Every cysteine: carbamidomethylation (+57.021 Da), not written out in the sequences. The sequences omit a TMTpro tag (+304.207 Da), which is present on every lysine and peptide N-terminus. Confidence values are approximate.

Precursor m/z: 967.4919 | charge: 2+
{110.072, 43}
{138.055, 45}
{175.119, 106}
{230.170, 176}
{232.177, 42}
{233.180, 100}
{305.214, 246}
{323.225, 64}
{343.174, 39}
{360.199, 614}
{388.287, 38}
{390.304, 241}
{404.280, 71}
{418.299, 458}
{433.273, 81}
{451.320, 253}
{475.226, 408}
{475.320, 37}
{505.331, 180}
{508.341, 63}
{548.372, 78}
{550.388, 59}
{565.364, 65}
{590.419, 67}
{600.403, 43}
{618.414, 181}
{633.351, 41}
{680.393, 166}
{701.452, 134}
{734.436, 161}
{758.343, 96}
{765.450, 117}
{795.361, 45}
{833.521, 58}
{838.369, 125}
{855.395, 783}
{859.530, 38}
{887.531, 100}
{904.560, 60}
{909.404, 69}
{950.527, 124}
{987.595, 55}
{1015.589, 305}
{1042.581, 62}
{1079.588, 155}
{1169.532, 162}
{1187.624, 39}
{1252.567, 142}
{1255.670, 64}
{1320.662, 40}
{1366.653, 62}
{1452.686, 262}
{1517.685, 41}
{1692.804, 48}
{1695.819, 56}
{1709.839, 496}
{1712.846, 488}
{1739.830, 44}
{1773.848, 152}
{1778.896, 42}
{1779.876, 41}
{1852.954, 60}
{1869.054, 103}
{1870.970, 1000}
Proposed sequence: ISLM[+15.9949]WQPPADDGGAR (prob. 99%)
Molecular formula: C78[13C]7H133N21[15N]2O26S
Monoisotopic mass: 1932.9688 Da
Protein: Titin (TTN, A0A9F5I8Y1)
Protein positions: 26275-26289
Species: Python bivittatus
Fragment ions: 175.119 is y1 | 305.214 is cleaved tag | 343.174 is y4-NH3 | 360.199 is y4 | 390.304 is a1 | 418.299 is b1 | 475.226 is y5 | 505.331 is b2 | 590.419 is a3 | 600.403 is b3-H2O | 618.414 is b3 | 701.452 is b4-CH4SO | 758.343 is y8 | 765.450 is b4 | 838.369 is y9-NH3 | 855.395 is y9 | 887.531 is b5-CH4SO | 1015.589 is b6-CH4SO | 1079.588 is b6 | 1169.532 is y11 | 1252.567 is y12-CH4SO | 1452.686 is y14-CH4SO

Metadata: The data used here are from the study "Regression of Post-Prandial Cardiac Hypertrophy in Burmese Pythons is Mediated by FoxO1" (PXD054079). Origin (species): Python bivittatus. The sample: material: heart ventricle tissue; mixed: pooled feeding timepoints (TMT multiplex). Proteolysis: trypsin. Instrument | Q Exactive HF-X. The peak lists were processed by MaxQuant, which moves fragments of known charge to their 1+ m/z.